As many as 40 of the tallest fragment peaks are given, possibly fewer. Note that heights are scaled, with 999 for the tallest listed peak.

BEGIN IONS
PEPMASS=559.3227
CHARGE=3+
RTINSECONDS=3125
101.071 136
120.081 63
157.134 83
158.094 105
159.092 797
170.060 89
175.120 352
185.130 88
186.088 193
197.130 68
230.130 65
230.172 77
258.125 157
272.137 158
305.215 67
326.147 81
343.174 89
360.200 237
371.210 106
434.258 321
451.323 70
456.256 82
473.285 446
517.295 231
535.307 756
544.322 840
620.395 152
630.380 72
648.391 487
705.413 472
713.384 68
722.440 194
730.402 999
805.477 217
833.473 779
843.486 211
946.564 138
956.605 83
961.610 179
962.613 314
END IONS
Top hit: [+304.2071]-ETLGQIWALANR
ID confidence: 0.99
Theoretical neutral mass: 1674.9378 Da; Protein match: Synergin gamma (Synrg, Q5SV85); Position in protein: 331-342; Measured neutral mass: 1674.946 Da; Order taken from the database: A10-N11
Fragment assignments: immonium Q 101.071, int(AL-CO) 157.134, y1-NH3 158.094, immonium W 159.092, y1 175.120, int(AL) 185.130, int(GQ) 186.088, int(WA-CO) 230.130, int(WA) 258.125, y2-NH3 272.137, whole tag 305.215, y3-NH3 343.174, y3 360.200, int(IWA) 371.210, b1 434.258, y4-NH3 456.256, y4 473.285, b2-H2O 517.295, b2 535.307, y5 544.322, a3 620.395, b3-H2O 630.380, b3 648.391, b4 705.413, y6 730.402, a5 805.477, b5 833.473, y7 843.486, b6 946.564

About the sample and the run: Sample origin: Mus musculus. Sample details: material: medial prefrontal cortex. Protein digestion was performed with trypsin. Acquired on Orbitrap Fusion Lumos.